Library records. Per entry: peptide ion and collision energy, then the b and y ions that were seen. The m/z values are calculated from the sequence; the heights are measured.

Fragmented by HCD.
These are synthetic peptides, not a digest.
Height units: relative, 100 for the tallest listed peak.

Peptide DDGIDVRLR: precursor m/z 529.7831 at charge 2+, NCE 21
[175.119] 3 = y_1
[272.190] 27 = y_4^2
[288.083] 1 = b_3
[288.203] 1 = y_2
[401.167] 2 = b_4
[414.756] 100 = y_7^2
[472.270] 57 = y_8^2
[516.194] 9 = b_5
[543.373] 12 = y_4
[658.399] 2 = y_5
[884.447] 2 = b_8

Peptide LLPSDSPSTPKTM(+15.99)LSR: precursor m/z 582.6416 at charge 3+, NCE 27
[175.119] 1 = y_1
[227.175] 13 = b_2
[262.151] 1 = y_2
[312.163] 1 = y_5^2
[324.228] 1 = b_3
[375.235] 1 = y_3
[424.737] 3 = y_7^2
[475.260] 1 = y_8^2
[518.776] 1 = y_9^2
[522.270] 1 = y_4
[567.303] 7 = y_10^2
[610.819] 9 = y_11^2
[623.318] 1 = y_5
[668.332] 11 = y_12^2
[710.372] 1 = b_7
[711.848] 20 = y_13^2
[760.375] 100 = y_14^2
[816.917] 1 = y_15^2
[848.466] 3 = y_7
[949.514] 1 = y_8
[1036.546] 1 = y_9
[1133.598] 2 = y_10
[1220.630] 1 = y_11

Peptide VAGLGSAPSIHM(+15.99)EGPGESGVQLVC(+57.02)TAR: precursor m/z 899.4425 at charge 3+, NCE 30
[171.113] 45 = b_2
[175.119] 8 = y_1
[228.134] 100 = b_3
[246.156] 4 = y_2
[341.218] 4 = b_4
[347.204] 5 = y_3
[507.234] 29 = y_4
[606.303] 29 = y_5
[687.346] 5 = y_13^2
[719.387] 27 = y_6
[847.445] 40 = y_7
[922.425] 23 = y_17^2
[946.514] 8 = y_8
[978.967] 3 = y_18^2
[1003.535] 23 = y_9
[1071.009] 84 = y_20^2
[1090.567] 36 = y_10
[1106.528] 16 = y_21^2
[1150.044] 21 = y_22^2
[1178.555] 58 = y_23^2
[1263.607] 19 = y_25^2
[1276.631] 5 = y_12
[1373.684] 26 = y_13
[1430.706] 22 = y_14
[1559.748] 9 = y_15

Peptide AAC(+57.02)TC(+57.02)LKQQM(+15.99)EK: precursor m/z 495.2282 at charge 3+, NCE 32
[143.081] 25 = b_2
[147.113] 9 = y_1
[276.155] 3 = y_2
[303.112] 6 = b_3
[423.191] 5 = y_3
[460.747] 4 = y_7^2
[540.762] 17 = y_8^2
[551.249] 4 = y_4
[591.286] 41 = y_9^2
[671.302] 100 = y_10^2
[679.308] 9 = y_5
[706.820] 37 = y_11^2
[807.403] 12 = y_6
[920.487] 6 = y_7

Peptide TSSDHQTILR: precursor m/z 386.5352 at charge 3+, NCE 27
[175.119] 19 = y_1
[189.087] 13 = b_2
[288.203] 14 = y_2
[384.230] 48 = y_6^2
[391.146] 1 = b_4
[401.287] 12 = y_3
[441.743] 17 = y_7^2
[485.259] 59 = y_8^2
[502.335] 39 = y_4
[528.205] 1 = b_5
[528.775] 100 = y_9^2
[630.393] 42 = y_5
[656.263] 3 = b_6
[767.452] 7 = y_6
[882.479] 5 = y_7

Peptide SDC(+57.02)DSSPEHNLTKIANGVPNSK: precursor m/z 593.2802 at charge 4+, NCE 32
[147.113] 62 = y_1
[203.066] 53 = b_2
[234.145] 27 = y_2
[363.097] 26 = b_3
[445.241] 100 = y_4
[498.279] 13 = y_14^3
[573.644] 41 = y_16^3
[601.330] 20 = y_6
[631.666] 32 = y_18^3
[670.008] 21 = y_19^3
[715.373] 30 = y_7
[723.352] 44 = y_20^3
[786.410] 53 = y_8
[859.963] 24 = y_16^2
[899.495] 17 = y_9

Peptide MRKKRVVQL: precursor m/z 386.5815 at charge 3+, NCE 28
[132.102] 21 = y_1
[350.724] 9 = b_5^2
[400.258] 11 = b_6^2
[435.798] 29 = y_7^2
[449.792] 29 = b_7^2
[458.297] 30 = y_4
[513.821] 100 = b_8^2

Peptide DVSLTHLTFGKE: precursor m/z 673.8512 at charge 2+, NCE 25
[148.060] 7 = y_1
[215.103] 34 = b_2
[276.155] 13 = y_2
[302.135] 25 = b_3
[333.177] 28 = y_3
[415.219] 5 = b_4
[416.222] 3 = y_7^2
[434.232] 2 = b_8^2
[466.745] 6 = y_8^2
[480.245] 21 = y_4
[516.266] 9 = b_5
[523.287] 12 = y_9^2
[566.803] 100 = y_10^2
[581.293] 24 = y_5
[600.325] 20 = b_11^2
[616.338] 29 = y_11^2
[653.325] 12 = b_6
[694.377] 17 = y_6
[766.409] 18 = b_7
[831.436] 27 = y_7
[867.457] 22 = b_8
[932.484] 31 = y_8
[1014.525] 13 = b_9
[1045.568] 8 = y_9
[1071.547] 20 = b_10
[1132.600] 28 = y_10
[1199.642] 3 = b_11

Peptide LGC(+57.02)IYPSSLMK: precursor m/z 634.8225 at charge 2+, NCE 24
[147.113] 3 = y_1
[171.113] 4 = b_2
[278.153] 3 = y_2
[331.143] 57 = b_3
[391.237] 1 = y_3
[444.228] 14 = b_4
[478.269] 1 = y_4
[549.770] 36 = y_9^2
[565.301] 3 = y_5
[578.280] 5 = y_10^2
[607.291] 14 = b_5
[662.354] 83 = y_6
[791.376] 1 = b_7
[825.417] 100 = y_7
[878.408] 1 = b_8
[938.502] 41 = y_8
[991.492] 1 = b_9
[1098.532] 6 = y_9
[1122.532] 2 = b_10
[1155.554] 15 = y_10

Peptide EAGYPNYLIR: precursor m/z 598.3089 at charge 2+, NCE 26
[175.119] 3 = y_1
[201.087] 4 = b_2
[258.108] 10 = b_3
[288.203] 2 = y_2
[388.227] 24 = y_6^2
[401.287] 3 = y_3
[421.172] 3 = b_4
[469.758] 2 = y_7^2
[498.269] 1 = y_8^2
[533.788] 1 = y_9^2
[564.350] 3 = y_4
[678.393] 4 = y_5
[775.446] 100 = y_6
[908.415] 1 = b_8
[938.509] 2 = y_7
[995.531] 11 = y_8
[1066.568] 1 = y_9